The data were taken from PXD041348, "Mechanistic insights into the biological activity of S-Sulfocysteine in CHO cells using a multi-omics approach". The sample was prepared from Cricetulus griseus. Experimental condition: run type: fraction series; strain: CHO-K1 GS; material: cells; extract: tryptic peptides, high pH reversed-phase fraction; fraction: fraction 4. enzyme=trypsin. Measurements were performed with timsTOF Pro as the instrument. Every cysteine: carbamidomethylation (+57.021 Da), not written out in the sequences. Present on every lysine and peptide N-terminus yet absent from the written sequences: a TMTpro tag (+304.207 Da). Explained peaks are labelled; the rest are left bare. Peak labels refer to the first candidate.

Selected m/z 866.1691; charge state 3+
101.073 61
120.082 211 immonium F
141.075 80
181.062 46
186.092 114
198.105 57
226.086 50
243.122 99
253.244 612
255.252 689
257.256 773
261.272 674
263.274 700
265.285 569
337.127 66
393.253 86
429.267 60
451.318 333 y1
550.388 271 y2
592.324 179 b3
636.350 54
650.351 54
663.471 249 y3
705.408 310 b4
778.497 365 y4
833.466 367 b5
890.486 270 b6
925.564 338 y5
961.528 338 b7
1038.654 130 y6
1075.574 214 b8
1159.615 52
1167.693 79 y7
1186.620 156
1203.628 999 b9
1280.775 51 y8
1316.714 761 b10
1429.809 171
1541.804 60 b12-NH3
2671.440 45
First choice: TGEIQGANQLLELFDLVK
How sure: 0.99
Lower-ranked matches: none close
Modifications: only the fixed ones; Calculated monoisotopic mass: 2595.4769 Da; Mass error: +3.3 ppm; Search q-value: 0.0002; Neutral mass: 2595.485 Da